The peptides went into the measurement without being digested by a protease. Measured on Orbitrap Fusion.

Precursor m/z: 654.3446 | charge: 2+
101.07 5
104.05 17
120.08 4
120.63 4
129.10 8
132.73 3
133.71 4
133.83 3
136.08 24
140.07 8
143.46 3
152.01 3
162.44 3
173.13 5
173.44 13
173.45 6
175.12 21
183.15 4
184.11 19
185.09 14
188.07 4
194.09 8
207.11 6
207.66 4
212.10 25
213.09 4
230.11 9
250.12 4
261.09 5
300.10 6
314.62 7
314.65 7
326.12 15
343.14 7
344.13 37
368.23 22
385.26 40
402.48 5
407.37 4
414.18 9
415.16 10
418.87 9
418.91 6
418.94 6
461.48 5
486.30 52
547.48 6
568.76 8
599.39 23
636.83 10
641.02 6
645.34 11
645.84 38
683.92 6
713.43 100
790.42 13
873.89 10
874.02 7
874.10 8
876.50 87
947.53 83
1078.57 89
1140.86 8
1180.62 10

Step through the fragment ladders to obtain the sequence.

The precursor m/z of 654.3446 at charge 2+ translates to a neutral mass of 1306.675 Da.

y ions in order from the C-terminus, measured from water plus a proton (19.018):
y1 175.12: +156.10 = R
y3 385.26: +210.14 = possibly L/I + P (order not shown)
y4 486.30: +101.04 = T
y5 599.39: +113.09 = L/I
y6 713.43: +114.04 = N
y7 876.50: +163.07 = Y
y8 947.53: +71.03 = A
y9 1078.57: +131.04 = M
MH+ exceeds the last y ion by 229.11, corresponding to possibly Q + T (order not shown)

Sequence with mass gaps: <gap 229.11>MAYNLT<gap 210.14>R. L stands for leucine or isoleucine, which have the same mass.

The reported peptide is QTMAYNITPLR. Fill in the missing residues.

229.11 = QT (calculated 229.106)
210.14 = PL (calculated 210.137)
Total: 1306.670 Da calculated, 1306.675 Da from the precursor.

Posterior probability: 0.99
Explained peaks:
ion	m/z
y1	175.12
y3	385.26
y4	486.30
y5	599.39
y6	713.43
y7	876.50
y8	947.53
y9	1078.57
b2	230.11
y3-NH3	368.23
b2-H2O	212.10
b2-NH3	213.09
b3-H2O	343.14
b3-NH3	344.13
b4-H2O	414.18
b4-NH3	415.16
a1	101.07
prec-H2O^2	645.34
immonium M	104.05
immonium Y	136.08